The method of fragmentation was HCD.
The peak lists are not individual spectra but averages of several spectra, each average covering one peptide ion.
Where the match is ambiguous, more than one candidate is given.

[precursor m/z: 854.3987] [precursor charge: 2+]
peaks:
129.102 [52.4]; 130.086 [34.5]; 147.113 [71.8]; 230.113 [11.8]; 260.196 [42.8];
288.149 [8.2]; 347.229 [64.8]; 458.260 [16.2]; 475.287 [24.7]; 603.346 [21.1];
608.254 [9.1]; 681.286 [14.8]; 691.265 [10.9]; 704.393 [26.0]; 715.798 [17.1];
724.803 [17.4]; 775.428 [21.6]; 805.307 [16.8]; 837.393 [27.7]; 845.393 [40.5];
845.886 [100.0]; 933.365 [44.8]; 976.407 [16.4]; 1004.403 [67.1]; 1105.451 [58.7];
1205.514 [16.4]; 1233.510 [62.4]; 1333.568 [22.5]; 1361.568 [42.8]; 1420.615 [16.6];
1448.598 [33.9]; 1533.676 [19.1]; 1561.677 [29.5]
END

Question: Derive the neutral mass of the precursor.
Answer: With 1.00728 as the proton mass, (m/z − 1.00728) × 2 = 1706.783 Da.

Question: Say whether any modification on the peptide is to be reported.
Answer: Yes. Modification(s): carbamidomethylation on C4.

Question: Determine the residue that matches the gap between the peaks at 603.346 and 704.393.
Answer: Spacing 101.047 -> threonine (T), residue mass 101.048.

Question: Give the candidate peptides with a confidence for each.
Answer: MREC(cam)NNQATQQSLK
Reliability: 99%

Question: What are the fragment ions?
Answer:
- y(1), 147.113
- y(2), 260.196
- y(3), 347.229
- y(4), 475.287
- y(5), 603.346
- y(6), 704.393
- y(7), 775.428
- b(2), 288.149
- b(5), 691.265
- b(6), 805.307
- b(7), 933.365
- b(8), 1004.403
- b(9), 1105.451
- b(10), 1233.510
- b(11), 1361.568
- b(11)^2+, 681.286
- b(12), 1448.598
- b(12)^2+, 724.803
- b(13), 1561.677
- y(1)-H2O, 129.102
- y(1)-NH3, 130.086
- y(4)-NH3, 458.260
- b(10)-H2O^2+, 608.254
- b(12)-H2O^2+, 715.798
- a(8), 976.407
- a(10), 1205.514
- a(11), 1333.568
- a(12), 1420.615
- a(13), 1533.676
- precursor-H2O^2+, 845.393
- precursor-NH3^2+, 845.886
- TQ internal, 230.113

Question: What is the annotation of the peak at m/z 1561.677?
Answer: The peak at m/z 1561.677 is assigned to b(13), which represents the first 13 residues (MRECNNQATQQSL), charge 1+.

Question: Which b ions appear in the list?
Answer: b2, b5, b6, b7, b8, b9, b10, b11, b12 and b13.

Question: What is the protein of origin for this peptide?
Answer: Phosphate starvation-inducible protein PsiF (psiF, P0AFM4), residues 77 to 90.

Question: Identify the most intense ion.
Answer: m/z 845.886 represents precursor-NH3^2+, namely the whole peptide after loss of ammonia.